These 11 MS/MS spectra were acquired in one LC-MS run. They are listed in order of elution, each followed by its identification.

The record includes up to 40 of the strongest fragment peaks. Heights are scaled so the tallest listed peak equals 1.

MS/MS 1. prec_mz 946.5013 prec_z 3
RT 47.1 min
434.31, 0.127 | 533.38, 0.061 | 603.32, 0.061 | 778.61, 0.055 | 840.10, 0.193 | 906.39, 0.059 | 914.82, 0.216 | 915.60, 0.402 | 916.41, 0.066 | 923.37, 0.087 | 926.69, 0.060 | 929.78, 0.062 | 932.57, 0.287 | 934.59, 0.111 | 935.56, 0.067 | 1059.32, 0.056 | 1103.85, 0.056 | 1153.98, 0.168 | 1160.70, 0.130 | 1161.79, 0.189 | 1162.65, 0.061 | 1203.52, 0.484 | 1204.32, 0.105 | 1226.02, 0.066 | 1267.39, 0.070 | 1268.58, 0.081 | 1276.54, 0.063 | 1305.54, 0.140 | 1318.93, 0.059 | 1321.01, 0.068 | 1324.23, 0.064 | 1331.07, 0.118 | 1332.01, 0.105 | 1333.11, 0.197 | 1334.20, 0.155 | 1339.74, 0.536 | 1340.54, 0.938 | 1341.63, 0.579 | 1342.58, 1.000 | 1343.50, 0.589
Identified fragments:
| m/z | ion |
|---|---|
| 934.59 | y9 |
| 1160.70 | y11 |
| 923.37 | y16++ |
| 434.31 | b1 |
| 533.38 | b2 |
| 778.61 | b5 |
| 935.56 | y9 isotope |
Candidate: [TMTpro]-EVTGSSQQTLWRPEGTQSTATLR
Conf.: 90%
Alternative assignments: none
Modified residues: a TMTpro tag on the N-terminus | Precursor error: +6.4 ppm

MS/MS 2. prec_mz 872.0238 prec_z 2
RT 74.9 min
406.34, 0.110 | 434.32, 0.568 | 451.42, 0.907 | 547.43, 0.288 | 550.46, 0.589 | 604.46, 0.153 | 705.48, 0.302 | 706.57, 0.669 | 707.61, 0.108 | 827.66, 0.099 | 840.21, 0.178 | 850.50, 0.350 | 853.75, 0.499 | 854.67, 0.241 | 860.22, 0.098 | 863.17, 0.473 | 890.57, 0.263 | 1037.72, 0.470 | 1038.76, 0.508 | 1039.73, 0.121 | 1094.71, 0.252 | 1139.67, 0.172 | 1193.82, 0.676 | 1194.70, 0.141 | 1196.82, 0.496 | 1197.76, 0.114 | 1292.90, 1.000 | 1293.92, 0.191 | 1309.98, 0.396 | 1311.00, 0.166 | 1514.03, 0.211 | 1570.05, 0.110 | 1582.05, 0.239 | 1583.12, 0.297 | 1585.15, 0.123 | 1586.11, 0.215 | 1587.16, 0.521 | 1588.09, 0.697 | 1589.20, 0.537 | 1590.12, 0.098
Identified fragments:
| m/z | ion |
|---|---|
| 451.42 | y1 |
| 550.46 | y2 |
| 706.57 | y4 |
| 853.75 | y5 |
| 1038.76 | y7 |
| 1139.67 | y8 |
| 1196.82 | y9 |
| 1309.98 | y10 |
| 434.32 | b1 |
| 547.43 | b2 |
| 604.46 | b3 |
| 705.48 | b4 |
| 890.57 | b6 |
| 1037.72 | b7 |
| 1094.71 | b8 |
| 1193.82 | b9 |
| 1292.90 | b10 |
| 406.34 | a1 |
| 863.17 | precursor-H2O++ |
| 707.61 | y4 isotope |
| 854.67 | y5 isotope |
| 1039.73 | y7 isotope |
| 1194.70 | b9 isotope |
| 1197.76 | y9 isotope |
| 1293.92 | b10 isotope |
| 1311.00 | y10 isotope |
Candidate: [TMTpro]-ELGTGQFGVVK[TMTpro]
Conf.: 99%
Alternative assignments: none
Modified residues: a TMTpro tag on the N-terminus and a TMTpro tag on K11 | Precursor error: +6.1 ppm

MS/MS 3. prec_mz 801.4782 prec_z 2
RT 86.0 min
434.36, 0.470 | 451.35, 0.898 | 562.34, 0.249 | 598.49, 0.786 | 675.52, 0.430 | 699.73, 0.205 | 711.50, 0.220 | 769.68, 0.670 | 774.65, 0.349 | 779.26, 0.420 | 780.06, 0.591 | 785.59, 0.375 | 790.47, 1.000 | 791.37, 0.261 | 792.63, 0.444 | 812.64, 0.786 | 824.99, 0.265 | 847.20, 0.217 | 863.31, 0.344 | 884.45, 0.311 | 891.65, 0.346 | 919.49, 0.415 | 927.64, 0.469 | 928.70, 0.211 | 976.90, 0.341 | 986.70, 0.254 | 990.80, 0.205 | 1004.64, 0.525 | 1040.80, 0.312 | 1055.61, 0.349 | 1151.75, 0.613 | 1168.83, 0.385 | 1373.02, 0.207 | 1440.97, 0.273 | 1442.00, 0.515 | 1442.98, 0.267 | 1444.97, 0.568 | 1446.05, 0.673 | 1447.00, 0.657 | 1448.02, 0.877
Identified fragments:
| m/z | ion |
|---|---|
| 451.35 | y1 |
| 598.49 | y2 |
| 711.50 | y3 |
| 812.64 | y4 |
| 927.64 | y5 |
| 1040.80 | y6 |
| 1168.83 | y7 |
| 434.36 | b1 |
| 562.34 | b2 |
| 675.52 | b3 |
| 790.47 | b4 |
| 891.65 | b5 |
| 1004.64 | b6 |
| 1151.75 | b7 |
| 986.70 | b6-H2O |
| 792.63 | precursor-H2O++ |
| 791.37 | b4 isotope |
| 928.70 | y5 isotope |
Candidate: [TMTpro]-EQIDTLFK[TMTpro]
Conf.: 99%
Alternative assignments: none
Modified residues: a TMTpro tag on the N-terminus and a TMTpro tag on K8 | Precursor error: +6.0 ppm

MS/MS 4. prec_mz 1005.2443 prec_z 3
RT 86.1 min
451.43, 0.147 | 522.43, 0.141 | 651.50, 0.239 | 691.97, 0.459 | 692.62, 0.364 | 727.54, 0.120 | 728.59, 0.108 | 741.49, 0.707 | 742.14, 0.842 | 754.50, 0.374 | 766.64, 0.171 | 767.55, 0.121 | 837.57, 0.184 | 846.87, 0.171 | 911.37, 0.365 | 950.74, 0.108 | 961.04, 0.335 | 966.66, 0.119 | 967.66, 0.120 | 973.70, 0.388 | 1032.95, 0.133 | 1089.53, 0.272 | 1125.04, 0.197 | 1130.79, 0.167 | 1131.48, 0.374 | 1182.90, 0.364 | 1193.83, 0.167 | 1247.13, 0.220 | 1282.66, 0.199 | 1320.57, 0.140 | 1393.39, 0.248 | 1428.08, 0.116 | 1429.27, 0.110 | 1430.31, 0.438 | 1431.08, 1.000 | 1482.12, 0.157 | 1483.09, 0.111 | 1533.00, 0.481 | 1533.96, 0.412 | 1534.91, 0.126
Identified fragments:
| m/z | ion |
|---|---|
| 451.43 | y1 |
| 522.43 | y2 |
| 651.50 | y3 |
| 766.64 | y4 |
| 837.57 | y5 |
| 966.66 | y6 |
| 1193.83 | y8 |
| 1533.00 | y11 |
| 1032.95 | y13++ |
| 1130.79 | y15++ |
| 754.50 | b5 |
| 950.74 | b7 |
| 691.97 | b8++ |
| 1482.12 | b9 |
| 741.49 | b9++ |
| 846.87 | b11++ |
| 911.37 | b12++ |
| 961.04 | b13++ |
| 1089.53 | b15++ |
| 1125.04 | b16++ |
| 1247.13 | b18++ |
| 1282.66 | b19++ |
| 1483.09 | b9 isotope |
| 1533.96 | y11 isotope |
Candidate: [TMTpro]-AASGYPVK[TMTpro]VPLEVQEADEAK[TMTpro]
Conf.: 99%
Alternative assignments: none
Modified residues: a TMTpro tag on the N-terminus, a TMTpro tag on K8 and a TMTpro tag on K20 | Precursor error: +5.2 ppm

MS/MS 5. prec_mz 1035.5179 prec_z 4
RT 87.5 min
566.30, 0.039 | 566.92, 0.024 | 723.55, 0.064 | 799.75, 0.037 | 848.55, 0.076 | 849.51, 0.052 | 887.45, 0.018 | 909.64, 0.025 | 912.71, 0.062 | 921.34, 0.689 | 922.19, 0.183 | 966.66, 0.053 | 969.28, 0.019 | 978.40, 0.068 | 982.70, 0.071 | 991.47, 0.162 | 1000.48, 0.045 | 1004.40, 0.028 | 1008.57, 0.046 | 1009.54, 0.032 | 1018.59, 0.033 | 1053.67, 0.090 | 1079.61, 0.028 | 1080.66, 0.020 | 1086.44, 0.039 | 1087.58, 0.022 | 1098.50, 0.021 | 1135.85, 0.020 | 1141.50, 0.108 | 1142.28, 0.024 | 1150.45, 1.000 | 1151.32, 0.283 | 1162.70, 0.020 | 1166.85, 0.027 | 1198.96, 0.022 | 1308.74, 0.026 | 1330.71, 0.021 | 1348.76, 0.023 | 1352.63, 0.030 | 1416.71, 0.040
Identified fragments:
| m/z | ion |
|---|---|
| 848.55 | y7 |
| 1008.57 | y8 |
| 1079.61 | y9 |
| 1308.74 | y11 |
| 921.34 | y16++ |
| 1086.44 | b19++ |
| 1150.45 | b20++ |
| 1198.96 | b21++ |
| 991.47 | y8-NH3 |
| 1141.50 | b20-H2O++ or y20-NH3++ |
| 849.51 | y7 isotope |
| 1009.54 | y8 isotope |
| 1080.66 | y9 isotope |
Candidate: [TMTpro]-AFPQLGGRPGPEGEGSLESQPPPLQTQAC[Carbamidomethyl]PESSC[Carbamidomethyl]LR
Conf.: 90%
Alternative assignments: none
Modified residues: a TMTpro tag on the N-terminus, carbamidomethylation on C29 and carbamidomethylation on C34 | Precursor error: +6.1 ppm

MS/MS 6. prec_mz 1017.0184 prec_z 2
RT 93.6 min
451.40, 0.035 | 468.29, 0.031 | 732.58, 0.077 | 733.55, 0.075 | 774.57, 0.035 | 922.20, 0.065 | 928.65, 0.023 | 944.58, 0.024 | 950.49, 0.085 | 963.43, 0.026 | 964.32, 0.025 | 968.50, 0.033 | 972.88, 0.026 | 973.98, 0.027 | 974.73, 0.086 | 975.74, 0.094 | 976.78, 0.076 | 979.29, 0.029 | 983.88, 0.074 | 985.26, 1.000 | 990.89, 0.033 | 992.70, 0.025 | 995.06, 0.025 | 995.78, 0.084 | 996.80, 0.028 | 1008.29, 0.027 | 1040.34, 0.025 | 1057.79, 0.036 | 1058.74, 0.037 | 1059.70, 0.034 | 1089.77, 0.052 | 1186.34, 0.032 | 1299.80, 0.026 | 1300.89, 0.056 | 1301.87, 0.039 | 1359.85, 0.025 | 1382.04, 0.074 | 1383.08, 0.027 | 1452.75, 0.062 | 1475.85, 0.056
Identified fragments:
| m/z | ion |
|---|---|
| 974.73 | y9 |
| 1089.77 | y10 |
| 1452.75 | y13 |
| 944.58 | b5 |
| 1059.70 | b6 |
| 1008.29 | precursor-H2O++ |
Candidate: [TMTpro]-YLTM[Oxidation]DDLTTALEGNR
Conf.: 90%
Alternative assignments: none
Modified residues: a TMTpro tag on the N-terminus and oxidation on M4 | Precursor error: +5.6 ppm

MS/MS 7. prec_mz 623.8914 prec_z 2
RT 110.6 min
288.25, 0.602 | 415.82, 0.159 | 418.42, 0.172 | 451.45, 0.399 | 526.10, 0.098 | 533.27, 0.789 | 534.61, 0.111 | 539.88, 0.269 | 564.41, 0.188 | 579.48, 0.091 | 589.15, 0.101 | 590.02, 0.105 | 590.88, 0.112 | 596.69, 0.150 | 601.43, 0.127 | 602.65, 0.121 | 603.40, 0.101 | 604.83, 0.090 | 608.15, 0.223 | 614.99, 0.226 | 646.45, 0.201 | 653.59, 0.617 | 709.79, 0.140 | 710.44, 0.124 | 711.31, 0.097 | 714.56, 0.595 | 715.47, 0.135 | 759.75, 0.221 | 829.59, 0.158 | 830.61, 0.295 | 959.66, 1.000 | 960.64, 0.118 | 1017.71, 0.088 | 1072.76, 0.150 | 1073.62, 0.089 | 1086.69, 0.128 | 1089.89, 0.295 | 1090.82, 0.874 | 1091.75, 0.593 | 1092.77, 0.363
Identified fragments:
| m/z | ion |
|---|---|
| 288.25 | y2 |
| 601.43 | y5 |
| 714.56 | y6 |
| 829.59 | y7 |
| 418.42 | b1 |
| 533.27 | b2 |
| 646.45 | b3 |
| 830.61 | b5 |
| 959.66 | b6 |
| 1072.76 | b7 |
| 614.99 | precursor-H2O++ |
| 715.47 | y6 isotope |
| 960.64 | b6 isotope |
| 1073.62 | b7 isotope |
Candidate: [TMTpro]-IDIIAELR
Conf.: 99%
Alternative assignments: none
Modified residues: a TMTpro tag on the N-terminus | Precursor error: +5.2 ppm

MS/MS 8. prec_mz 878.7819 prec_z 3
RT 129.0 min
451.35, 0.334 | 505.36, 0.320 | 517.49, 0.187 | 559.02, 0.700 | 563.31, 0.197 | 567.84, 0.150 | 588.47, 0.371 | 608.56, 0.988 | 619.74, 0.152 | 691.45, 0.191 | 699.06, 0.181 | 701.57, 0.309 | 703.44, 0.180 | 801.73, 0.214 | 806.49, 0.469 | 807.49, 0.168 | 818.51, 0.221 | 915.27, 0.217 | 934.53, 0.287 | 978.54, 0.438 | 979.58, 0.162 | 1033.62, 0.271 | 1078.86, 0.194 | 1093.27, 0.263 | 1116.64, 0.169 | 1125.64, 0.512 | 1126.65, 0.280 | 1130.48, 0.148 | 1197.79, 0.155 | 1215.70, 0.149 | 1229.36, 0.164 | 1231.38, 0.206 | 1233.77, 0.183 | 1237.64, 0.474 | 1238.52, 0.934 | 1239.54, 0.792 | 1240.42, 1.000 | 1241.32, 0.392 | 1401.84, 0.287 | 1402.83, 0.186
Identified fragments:
| m/z | ion |
|---|---|
| 451.35 | y1 |
| 588.47 | y2 |
| 703.44 | y3 |
| 818.51 | y4 |
| 978.54 | y5 |
| 1125.64 | y6 |
| 563.31 | y6++ |
| 1238.52 | y7 |
| 1401.84 | y8 |
| 701.57 | y8++ |
| 801.73 | y10++ |
| 915.27 | y12++ |
| 1130.48 | y15++ |
| 505.36 | b2 |
| 691.45 | b3 |
| 806.49 | b4 |
| 934.53 | b5 |
| 1033.62 | b6 |
| 517.49 | b6++ |
| 1233.77 | b8 |
| 699.06 | b9++ |
| 1116.64 | b7-H2O |
| 1215.70 | b8-H2O |
| 608.56 | b8-H2O++ |
| 567.84 | y11+++ or b7++ |
| 807.49 | b4 isotope |
| 979.58 | y5 isotope |
| 1126.65 | y6 isotope |
| 1239.54 | y7 isotope |
| 1402.83 | y8 isotope |
Candidate: [TMTpro]-AEWDQVTVYLFC[Carbamidomethyl]DDHK[TMTpro]
Conf.: 99%
Alternative assignments: none
Modified residues: a TMTpro tag on the N-terminus, carbamidomethylation on C12 and a TMTpro tag on K16 | Precursor error: +6.0 ppm

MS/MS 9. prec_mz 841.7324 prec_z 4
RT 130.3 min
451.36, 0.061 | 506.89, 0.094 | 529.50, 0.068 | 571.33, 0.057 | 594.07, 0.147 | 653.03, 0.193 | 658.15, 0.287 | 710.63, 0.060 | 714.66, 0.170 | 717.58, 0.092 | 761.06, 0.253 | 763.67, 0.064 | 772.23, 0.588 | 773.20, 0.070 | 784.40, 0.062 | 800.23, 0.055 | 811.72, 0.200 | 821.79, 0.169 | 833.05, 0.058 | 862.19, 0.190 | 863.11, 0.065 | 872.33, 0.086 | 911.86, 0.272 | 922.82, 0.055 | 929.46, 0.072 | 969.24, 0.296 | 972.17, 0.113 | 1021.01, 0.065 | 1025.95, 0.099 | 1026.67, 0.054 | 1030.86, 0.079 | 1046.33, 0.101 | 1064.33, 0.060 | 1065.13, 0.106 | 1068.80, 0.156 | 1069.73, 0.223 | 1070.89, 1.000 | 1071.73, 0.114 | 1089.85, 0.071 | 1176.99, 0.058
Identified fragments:
| m/z | ion |
|---|---|
| 451.36 | y1 |
| 506.89 | y3++ |
| 571.33 | y4++ |
| 653.03 | y5++ |
| 717.58 | y6++ |
| 761.06 | y7++ |
| 811.72 | y8++ |
| 862.19 | y9++ |
| 911.86 | y10++ |
| 969.24 | y11++ |
| 1025.95 | y12++ |
| 1089.85 | y13++ |
| 529.50 | b6++ |
| 594.07 | b7++ |
| 658.15 | b8++ |
| 714.66 | b9++ |
| 772.23 | b10++ |
| 821.79 | b11++ |
| 872.33 | b12++ |
| 922.82 | b13++ |
| 1030.86 | b15++ |
| 972.17 | b19+++ |
Candidate: [TMTpro]-RIQEIIEQLDVTTSEYEK[TMTpro]EK[TMTpro]
Conf.: 99%
Alternative assignments: none
Modified residues: a TMTpro tag on the N-terminus, a TMTpro tag on K18 and a TMTpro tag on K20 | Precursor error: +7.4 ppm

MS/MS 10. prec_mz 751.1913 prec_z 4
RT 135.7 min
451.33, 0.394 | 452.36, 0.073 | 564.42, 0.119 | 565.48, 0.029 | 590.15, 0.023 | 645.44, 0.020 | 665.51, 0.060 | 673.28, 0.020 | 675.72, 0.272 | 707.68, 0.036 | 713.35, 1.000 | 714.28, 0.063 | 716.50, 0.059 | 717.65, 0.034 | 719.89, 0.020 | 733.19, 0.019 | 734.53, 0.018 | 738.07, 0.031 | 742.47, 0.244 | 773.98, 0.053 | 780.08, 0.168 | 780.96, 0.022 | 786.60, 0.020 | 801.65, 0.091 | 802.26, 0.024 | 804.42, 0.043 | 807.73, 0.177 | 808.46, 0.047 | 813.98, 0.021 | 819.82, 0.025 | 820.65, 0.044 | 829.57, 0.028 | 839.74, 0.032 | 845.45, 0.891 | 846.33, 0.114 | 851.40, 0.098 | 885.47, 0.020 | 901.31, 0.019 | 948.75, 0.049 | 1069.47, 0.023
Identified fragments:
| m/z | ion |
|---|---|
| 451.33 | y1 |
| 564.42 | y2 |
| 665.51 | y3 |
| 804.42 | b4 |
| 948.75 | b11++ |
| 452.36 | y1 isotope |
| 565.48 | y2 isotope |
Candidate: [TMTpro]-QLEESVSEK[TMTpro]EQQLLSTLK[TMTpro]
Conf.: 90%
Alternative assignments: none
Modified residues: a TMTpro tag on the N-terminus, a TMTpro tag on K9 and a TMTpro tag on K18 | Precursor error: +6.5 ppm

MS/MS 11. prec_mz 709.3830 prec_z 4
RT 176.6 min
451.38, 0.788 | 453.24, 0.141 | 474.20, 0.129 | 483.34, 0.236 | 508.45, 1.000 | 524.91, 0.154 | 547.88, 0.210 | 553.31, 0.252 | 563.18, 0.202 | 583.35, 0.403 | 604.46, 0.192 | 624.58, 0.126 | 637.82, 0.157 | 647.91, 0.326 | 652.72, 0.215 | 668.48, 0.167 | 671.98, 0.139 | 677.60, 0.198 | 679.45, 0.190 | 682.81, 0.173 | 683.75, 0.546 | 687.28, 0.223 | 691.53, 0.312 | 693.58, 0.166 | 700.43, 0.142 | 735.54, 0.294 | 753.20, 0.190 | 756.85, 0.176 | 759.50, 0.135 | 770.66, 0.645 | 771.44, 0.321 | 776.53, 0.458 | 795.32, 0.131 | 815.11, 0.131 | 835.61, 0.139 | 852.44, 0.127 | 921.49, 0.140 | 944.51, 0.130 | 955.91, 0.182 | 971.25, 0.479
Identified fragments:
| m/z | ion |
|---|---|
| 451.38 | y1 |
| 508.45 | y2 |
| 604.46 | y9++ |
| 735.54 | y11++ |
| 770.66 | y12++ |
| 835.61 | y13++ |
| 852.44 | b5 |
| 683.75 | b10++ |
| 756.85 | b11++ |
| 921.49 | b14++ |
| 971.25 | b15++ |
Candidate: [TMTpro]-DFIATLEAEAFDDVVGETVGK[TMTpro]
Conf.: 90%
Alternative assignments: none
Modified residues: a TMTpro tag on the N-terminus and a TMTpro tag on K21 | Precursor error: +5.2 ppm

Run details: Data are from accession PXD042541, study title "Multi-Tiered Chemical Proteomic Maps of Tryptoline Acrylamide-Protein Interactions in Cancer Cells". Derived from Homo sapiens. Human cancer cells treated with alkynylated stereoprobes; labelled proteins enriched and analysed by multiplexed chemoproteomic LC-MS/MS on Orbitrap Fusion/Eclipse. Recorded for this sample: strain: Ramos; material: cells. Enzyme: trypsin. Precursors were fragmented using CID. Fragment masses are of low resolution, good to about 0.5 m/z.